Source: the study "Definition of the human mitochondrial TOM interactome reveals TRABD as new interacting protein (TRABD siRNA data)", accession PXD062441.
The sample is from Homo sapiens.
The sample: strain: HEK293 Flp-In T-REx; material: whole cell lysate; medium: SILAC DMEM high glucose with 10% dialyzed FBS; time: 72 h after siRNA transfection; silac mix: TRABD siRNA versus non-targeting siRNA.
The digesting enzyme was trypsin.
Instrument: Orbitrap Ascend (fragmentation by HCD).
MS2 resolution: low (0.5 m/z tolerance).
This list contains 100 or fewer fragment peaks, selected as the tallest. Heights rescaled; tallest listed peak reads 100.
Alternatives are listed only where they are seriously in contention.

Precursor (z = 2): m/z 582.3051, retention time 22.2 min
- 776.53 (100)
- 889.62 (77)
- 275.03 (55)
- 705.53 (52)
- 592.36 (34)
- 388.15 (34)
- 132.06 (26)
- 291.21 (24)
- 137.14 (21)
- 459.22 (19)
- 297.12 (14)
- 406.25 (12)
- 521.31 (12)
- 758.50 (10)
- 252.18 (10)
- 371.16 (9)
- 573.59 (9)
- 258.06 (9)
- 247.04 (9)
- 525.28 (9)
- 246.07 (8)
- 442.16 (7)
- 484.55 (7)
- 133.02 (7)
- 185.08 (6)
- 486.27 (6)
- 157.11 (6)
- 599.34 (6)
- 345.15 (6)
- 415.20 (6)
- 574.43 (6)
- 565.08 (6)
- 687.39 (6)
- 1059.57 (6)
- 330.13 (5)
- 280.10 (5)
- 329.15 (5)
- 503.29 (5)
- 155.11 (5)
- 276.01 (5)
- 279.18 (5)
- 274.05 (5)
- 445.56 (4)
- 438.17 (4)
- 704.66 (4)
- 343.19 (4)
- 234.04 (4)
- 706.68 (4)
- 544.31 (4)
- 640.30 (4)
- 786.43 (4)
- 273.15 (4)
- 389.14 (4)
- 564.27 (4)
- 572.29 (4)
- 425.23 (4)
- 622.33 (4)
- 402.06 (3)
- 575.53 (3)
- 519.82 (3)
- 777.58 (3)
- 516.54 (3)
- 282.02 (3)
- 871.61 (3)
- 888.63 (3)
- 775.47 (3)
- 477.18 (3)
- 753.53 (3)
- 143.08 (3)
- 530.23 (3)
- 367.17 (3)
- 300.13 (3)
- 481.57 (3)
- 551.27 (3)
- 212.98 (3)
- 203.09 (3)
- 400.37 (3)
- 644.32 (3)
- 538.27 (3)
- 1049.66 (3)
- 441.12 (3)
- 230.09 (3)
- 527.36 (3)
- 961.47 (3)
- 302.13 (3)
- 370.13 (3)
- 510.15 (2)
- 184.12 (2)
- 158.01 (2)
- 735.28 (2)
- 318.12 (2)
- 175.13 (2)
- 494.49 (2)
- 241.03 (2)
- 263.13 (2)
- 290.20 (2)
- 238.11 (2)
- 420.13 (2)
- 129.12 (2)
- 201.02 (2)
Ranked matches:
1) NC(cam)LALADDK(+8)K(+8) (almost certain)
Chemical formula: C35[13C]12H82N10[15N]4O17S
Calculated mass: 1162.5987 Da
Precursor mass error: -2.6 ppm
Share of listed intensity explained: 65%
Backbone bonds with an ion: 9 of 9
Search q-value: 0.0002
From protein: Core histone macro-H2A.1 (MACROH2A1, O75367)
Location: 293-302
Protein's organism: Homo sapiens
Observed mass: 1162.596 Da
Residues the ladder does not order: none
Marked peaks: 155.11: y1 | 291.21: y2 | 406.25: y3 | 521.31: y4 | 592.36: y5 | 297.12: y5++ | 705.53: y6 | 776.53: y7 | 889.62: y8 | 1049.66: y9 | 525.28: y9++ | 275.03: b2 | 388.15: b3 | 459.22: b4 | 572.29: b5 | 137.14: y1-H2O | 503.29: y4-H2O | 687.39: y6-H2O | 871.61: y8-H2O | 258.06: b2-NH3 | 370.13: b3-H2O | 371.16: b3-NH3 | 441.12: b4-H2O | 442.16: b4-NH3 | 247.04: a2 | 758.50: y7-H2O or b7 | 573.59: precursor-H2O++ | 389.14: b3 iso1 | 706.68: y6 iso1 | 777.58: y7 iso1